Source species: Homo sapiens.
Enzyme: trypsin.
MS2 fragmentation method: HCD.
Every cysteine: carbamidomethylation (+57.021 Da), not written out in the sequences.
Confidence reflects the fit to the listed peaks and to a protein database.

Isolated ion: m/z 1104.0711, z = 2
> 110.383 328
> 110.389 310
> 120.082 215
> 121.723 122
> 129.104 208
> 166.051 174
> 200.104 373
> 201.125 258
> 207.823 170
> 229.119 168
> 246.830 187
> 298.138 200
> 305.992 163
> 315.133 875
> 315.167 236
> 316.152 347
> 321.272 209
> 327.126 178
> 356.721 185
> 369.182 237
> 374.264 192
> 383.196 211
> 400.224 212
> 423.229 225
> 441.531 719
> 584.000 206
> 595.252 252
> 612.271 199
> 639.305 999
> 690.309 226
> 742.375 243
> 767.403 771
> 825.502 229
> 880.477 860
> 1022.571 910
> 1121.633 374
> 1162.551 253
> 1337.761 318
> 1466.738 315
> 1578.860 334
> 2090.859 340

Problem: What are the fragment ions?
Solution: [(120.082, "imm(F)"), (129.104, "y1-H2O"), (200.104, "b2"), (201.125, "internal LS"), (229.119, "internal DL"), (315.133, "b3"), (316.152, "internal DLS"), (423.229, "y3"), (612.271, "b6-NH3"), (639.305, "y5"), (742.375, "b7"), (767.403, "y6"), (880.477, "y7"), (1022.571, "y9"), (1121.633, "y10"), (1578.860, "y14")]

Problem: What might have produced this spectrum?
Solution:
1. AQDLSNLENTVAALKSEFQ[Deamidated]K	confident, 99%

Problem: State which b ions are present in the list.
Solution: b2, b3 and b7.

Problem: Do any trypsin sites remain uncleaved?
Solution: Count: 1. Location: after K15.

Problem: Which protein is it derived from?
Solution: Leucine zipper transcription factor-like protein 1 (LZTFL1, Q9NQ48), residues 205 to 224.

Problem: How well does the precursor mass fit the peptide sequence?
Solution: Referenced to the computed m/z of 1104.0631, the error is +7.2 ppm.